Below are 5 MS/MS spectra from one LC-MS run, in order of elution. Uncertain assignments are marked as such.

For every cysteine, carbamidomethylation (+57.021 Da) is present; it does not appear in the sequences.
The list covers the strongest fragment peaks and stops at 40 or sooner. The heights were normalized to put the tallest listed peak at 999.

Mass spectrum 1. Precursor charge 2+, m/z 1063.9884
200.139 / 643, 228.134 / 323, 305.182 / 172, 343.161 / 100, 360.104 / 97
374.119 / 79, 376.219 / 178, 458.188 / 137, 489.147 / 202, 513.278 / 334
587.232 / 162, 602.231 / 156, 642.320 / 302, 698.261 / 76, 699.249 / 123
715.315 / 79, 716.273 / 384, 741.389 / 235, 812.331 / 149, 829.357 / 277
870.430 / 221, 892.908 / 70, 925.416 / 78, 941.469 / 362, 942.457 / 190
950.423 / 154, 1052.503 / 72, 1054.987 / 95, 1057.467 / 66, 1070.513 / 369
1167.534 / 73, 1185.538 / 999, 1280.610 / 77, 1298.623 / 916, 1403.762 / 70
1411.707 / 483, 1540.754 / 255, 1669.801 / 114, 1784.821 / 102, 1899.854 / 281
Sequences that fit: not identified
Neutral mass: 2125.962 Da

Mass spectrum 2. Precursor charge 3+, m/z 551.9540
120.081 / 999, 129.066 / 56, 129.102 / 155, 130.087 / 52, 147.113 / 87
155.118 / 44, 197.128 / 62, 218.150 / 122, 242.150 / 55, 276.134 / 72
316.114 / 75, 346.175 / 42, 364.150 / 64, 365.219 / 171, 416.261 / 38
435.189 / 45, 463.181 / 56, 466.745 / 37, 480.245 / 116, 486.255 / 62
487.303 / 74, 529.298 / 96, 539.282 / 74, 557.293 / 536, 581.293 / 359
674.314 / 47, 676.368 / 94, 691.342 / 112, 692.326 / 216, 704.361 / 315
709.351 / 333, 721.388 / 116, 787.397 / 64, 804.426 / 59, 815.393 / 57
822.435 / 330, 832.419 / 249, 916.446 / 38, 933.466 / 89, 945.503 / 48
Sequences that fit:
1. GELPN[+0.9840]PTSADAIAVAAR (tentative, 40%)
2. GELPNPTSADAIAVAAR as its M+1 isotope (speculative, 10%)
3. LSPEIGFHAIGAGADAK (speculative, 10%)
Neutral mass: 1652.840 Da
Marked peaks (top candidate): 692.326 [b7-H2O]; 487.303 [y5]; 416.261 [y4]

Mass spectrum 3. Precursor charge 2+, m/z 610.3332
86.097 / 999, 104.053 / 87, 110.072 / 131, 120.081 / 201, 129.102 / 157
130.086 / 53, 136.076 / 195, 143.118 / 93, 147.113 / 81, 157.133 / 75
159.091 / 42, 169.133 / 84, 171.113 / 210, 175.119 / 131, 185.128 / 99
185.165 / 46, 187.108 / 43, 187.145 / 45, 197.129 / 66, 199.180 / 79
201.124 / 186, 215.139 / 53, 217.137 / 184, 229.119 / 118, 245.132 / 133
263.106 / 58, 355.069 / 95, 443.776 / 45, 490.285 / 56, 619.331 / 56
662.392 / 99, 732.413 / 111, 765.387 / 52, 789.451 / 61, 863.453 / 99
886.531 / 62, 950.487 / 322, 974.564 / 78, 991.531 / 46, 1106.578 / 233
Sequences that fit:
1. IGVSMIESLE[+14.0157]K (fair, 80%)
Neutral mass: 1218.652 Da
Marked peaks: 86.097 [imm L/I]; 950.487 [y8]; 1106.578 [y10]; 171.113 [b2]; 201.124 [int SL]; 217.137 [int MI-CO]; 129.102 [y1-H2O]; 245.132 [int MI]; 732.413 [y6]; 863.453 [y7]; 143.118 [a2]; 104.053 [imm M]; 147.113 [y1]; 490.285 [y4]; 619.331 [y5]; 130.086 [y1-NH3]; 187.108 [int VS]

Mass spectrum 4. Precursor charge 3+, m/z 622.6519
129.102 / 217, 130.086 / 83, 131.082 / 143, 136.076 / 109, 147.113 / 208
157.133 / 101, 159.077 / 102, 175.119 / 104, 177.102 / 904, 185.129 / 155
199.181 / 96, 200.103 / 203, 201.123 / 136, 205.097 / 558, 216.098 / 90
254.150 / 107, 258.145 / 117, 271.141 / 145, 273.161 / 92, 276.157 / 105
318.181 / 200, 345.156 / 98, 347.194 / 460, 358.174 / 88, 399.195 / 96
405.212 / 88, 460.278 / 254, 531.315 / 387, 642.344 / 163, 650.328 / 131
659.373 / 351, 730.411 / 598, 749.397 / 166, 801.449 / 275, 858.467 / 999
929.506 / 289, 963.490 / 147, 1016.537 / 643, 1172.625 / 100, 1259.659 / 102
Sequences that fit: unknown
Neutral mass: 1864.934 Da

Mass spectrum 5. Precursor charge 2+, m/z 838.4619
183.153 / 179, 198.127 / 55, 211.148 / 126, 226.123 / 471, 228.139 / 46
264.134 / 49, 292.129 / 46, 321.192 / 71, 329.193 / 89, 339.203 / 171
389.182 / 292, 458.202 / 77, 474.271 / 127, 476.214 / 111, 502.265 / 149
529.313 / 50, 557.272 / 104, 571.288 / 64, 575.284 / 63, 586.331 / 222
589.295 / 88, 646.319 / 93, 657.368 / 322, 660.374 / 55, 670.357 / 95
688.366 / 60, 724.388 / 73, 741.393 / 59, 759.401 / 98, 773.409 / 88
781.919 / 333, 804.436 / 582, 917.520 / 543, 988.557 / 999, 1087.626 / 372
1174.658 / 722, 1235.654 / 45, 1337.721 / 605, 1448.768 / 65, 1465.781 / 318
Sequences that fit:
1. LPQYSVALFAGSVGPR[+14.0157] (tentative, 45%)
Neutral mass: 1674.909 Da
Marked peaks: 988.557 [y10]; 1174.658 [y12]; 1337.721 [y13]; 804.436 [y8]; 917.520 [y9]; 1087.626 [y11]; 781.919 [y15++]; 657.368 [y7]; 1465.781 [y14]; 389.182 [int PQY]; 586.331 [y6]; 339.203 [b3]; 502.265 [b4]; 474.271 [a4]; 476.214 [int PQYS]; 759.401 [b7]; 670.357 [b6-H2O]; 646.319 [int PQYSVA]; 773.409 [y15-NH3++]; 589.295 [b5]; 724.388 [y14-H2O++]; 321.192 [b3-H2O]; 571.288 [b5-H2O]; 575.284 [int PQYSV]; 688.366 [b6]; 741.393 [b7-H2O]; 660.374 [a6]; 529.313 [y5]; 264.134 [int QY-CO]; 292.129 [int QY]

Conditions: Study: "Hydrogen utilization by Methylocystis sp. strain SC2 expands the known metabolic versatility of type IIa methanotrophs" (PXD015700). Taxonomy: Methylocystis hydrogenophila. Sample conditions: strain: SC2; material: cells. The enzyme used for digestion was trypsin. The peptides were measured on Q Exactive.